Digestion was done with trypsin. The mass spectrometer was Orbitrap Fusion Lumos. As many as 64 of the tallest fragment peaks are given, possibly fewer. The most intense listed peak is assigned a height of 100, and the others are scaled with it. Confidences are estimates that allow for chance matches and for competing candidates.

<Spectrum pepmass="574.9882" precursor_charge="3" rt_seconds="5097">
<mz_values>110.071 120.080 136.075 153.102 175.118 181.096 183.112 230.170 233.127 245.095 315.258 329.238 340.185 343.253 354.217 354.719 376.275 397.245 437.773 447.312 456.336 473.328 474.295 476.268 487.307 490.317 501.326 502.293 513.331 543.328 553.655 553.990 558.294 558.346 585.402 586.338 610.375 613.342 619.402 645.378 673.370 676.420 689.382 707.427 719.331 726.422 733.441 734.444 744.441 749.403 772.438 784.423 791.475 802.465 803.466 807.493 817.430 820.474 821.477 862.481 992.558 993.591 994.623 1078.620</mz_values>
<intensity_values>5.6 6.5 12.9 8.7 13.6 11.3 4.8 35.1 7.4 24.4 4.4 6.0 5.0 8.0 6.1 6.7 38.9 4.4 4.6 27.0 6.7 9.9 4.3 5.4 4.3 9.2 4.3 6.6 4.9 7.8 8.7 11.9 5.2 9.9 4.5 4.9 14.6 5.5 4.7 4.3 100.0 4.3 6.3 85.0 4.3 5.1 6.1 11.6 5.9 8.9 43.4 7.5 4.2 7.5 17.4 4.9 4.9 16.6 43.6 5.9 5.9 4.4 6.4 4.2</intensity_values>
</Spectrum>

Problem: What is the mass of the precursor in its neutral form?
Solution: In daltons, 1721.943, from (m/z − 1.00728) × 3.

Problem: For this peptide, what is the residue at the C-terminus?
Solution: Lysine (K)

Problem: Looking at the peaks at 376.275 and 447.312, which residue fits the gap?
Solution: Subtraction gives 71.037, which matches the residue mass of alanine (A) (71.037).

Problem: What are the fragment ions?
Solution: 376.275 is y1 +K[+229.1629]; 447.312 is y2 +A; 610.375 is y3 +Y; 707.427 is y4 +P; 354.217 is y4 2+; 329.238 is b1 +[+229.1629]-V; 487.307 is b3 +TG; 558.346 is b4 +A; 673.370 is b5 +D; 772.438 is b6 +V; 645.378 is a5; 744.441 is a6; 553.655 is prec-CH4SO 3+; 245.095 is int. PM[+15.9949]; 136.075 is Y immonium; 230.170 is intact tag; 553.990 is prec-CH4SO 3+ 13C

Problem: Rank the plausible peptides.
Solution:
* [+229.1629]-VTGADVPM[+15.9949]PYAK[+229.1629] | 0.99

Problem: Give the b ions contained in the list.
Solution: b1, b3, b4, b5 and b6.